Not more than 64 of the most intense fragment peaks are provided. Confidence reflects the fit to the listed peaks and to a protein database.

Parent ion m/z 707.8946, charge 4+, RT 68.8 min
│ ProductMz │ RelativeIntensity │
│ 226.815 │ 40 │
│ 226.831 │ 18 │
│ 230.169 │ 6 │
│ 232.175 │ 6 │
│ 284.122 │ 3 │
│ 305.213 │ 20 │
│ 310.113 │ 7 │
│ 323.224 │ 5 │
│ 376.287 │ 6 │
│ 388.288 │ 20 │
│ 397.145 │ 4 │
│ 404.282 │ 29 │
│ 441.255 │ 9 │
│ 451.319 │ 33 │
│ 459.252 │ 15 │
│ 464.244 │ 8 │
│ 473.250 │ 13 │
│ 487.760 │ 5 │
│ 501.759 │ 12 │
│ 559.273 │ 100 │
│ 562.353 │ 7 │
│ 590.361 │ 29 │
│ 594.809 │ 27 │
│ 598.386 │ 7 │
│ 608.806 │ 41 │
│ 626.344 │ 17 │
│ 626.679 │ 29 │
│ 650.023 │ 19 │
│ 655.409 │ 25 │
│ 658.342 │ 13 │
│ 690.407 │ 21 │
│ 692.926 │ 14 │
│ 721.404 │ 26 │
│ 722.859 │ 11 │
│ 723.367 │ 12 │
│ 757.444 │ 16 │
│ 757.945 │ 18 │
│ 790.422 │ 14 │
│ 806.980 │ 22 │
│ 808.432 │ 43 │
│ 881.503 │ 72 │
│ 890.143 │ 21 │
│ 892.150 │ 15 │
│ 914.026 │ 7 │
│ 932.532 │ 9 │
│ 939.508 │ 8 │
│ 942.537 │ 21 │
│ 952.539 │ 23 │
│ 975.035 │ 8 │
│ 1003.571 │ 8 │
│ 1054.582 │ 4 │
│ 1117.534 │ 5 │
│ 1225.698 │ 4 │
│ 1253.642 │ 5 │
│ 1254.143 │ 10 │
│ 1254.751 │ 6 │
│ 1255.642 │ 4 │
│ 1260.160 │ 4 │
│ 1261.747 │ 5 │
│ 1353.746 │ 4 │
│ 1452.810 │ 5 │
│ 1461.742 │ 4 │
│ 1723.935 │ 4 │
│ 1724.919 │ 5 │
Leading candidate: [+304.2071]-VWMSHGDVVEK[+304.2071]APEGFK[+304.2071] 99%
Mods: a TMTpro tag on the N-terminus, a TMTpro tag on K11 and a TMTpro tag on K17 | Chemical formula: C111[13C]21H205N25[15N]6O34S | Theoretical neutral mass: 2827.5513 Da | Precursor mass error: -0.7 ppm | Bond coverage: 15 of 16 | Protein's organism: Bdellovibrio bacteriovorus | Order taken from the database: P13-E14
Annotation:
- 451.319: y1
- 598.386: y2
- 655.409: y3
- 881.503: y5
- 441.255: y5(2+)
- 952.539: y6
- 692.926: y7(2+)
- 757.444: y8(2+)
- 806.980: y9(2+)
- 914.026: y11(2+)
- 942.537: y12(2+)
- 1054.582: y14(2+)
- 404.282: b1
- 590.361: b2
- 721.404: b3
- 808.432: b4
- 473.250: b5(2+)
- 501.759: b6(2+)
- 1117.534: b7
- 559.273: b7(2+)
- 608.806: b8(2+)
- 658.342: b9(2+)
- 722.859: b10(2+)
- 626.344: b11(3+)
- 650.023: b12(3+)
- 790.422: b4-H2O
- 464.244: b5-H2O(2+)
- 376.287: a1
- 284.122: int(PEG)
- 310.113: int(HGD)
- 397.145: int(SHGD)
- 562.353: int(EK[+304.2071])
- 305.213: intact tag
- 626.679: b11(3+) iso1
- 723.367: b10(2+) iso1
- 757.945: y8(2+) iso1

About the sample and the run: This one is from Bdellovibrio bacteriovorus HD100. The sample: strain: HD100 and K-12 MG1655; material: cell pellet; genotype: wild type; medium: Ca/HEPES buffer. The enzyme used for digestion was trypsin. Analysis was carried out on Orbitrap Fusion Lumos.